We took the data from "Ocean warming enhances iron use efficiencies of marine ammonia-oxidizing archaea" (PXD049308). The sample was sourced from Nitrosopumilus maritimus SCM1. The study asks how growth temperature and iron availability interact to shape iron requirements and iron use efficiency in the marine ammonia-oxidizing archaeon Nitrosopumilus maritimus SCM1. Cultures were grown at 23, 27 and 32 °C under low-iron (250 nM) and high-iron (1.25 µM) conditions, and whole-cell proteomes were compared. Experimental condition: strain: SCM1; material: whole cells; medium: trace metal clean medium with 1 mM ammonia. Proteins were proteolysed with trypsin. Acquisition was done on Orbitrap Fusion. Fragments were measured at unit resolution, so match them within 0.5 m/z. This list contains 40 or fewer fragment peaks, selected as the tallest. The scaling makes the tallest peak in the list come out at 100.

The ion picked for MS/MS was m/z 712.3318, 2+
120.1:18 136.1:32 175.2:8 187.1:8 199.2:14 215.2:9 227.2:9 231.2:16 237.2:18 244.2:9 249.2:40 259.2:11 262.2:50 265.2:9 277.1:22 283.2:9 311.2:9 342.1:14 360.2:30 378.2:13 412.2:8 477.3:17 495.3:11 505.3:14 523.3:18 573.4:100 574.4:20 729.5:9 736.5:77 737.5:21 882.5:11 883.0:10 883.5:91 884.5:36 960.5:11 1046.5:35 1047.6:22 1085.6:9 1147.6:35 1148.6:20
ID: EFTYFYPVDSR, probability 99%
Calculated mass: 1422.6456 Da; Mass error: +2.4 ppm; Matched intensity: 77%; Bonds covered: 8 of 10; Protein: Leucine--tRNA ligase (leuS, A9A564); Position in protein: 568-578; Taxon: Nitrosopumilus maritimus; Residues whose order the peaks leave open: E1-F2, P7-V8
Fragment annotation:
ion	m/z
y(1)	175.2
y(2)	262.2
y(5)	573.4
y(6)	736.5
y(7)	883.5
y(8)	1046.5
y(9)	1147.6
b(2)	277.1
b(3)	378.2
b(8)	1047.6
y(2)-H2O	244.2
b(2)-H2O	259.2
b(3)-H2O	360.2
b(4)-H2O	523.3
a(2)	249.2
Imm-F	120.1
Imm-Y	136.1
y(5) isotope	574.4
y(6) isotope	737.5
y(7) isotope	884.5
y(9) isotope	1148.6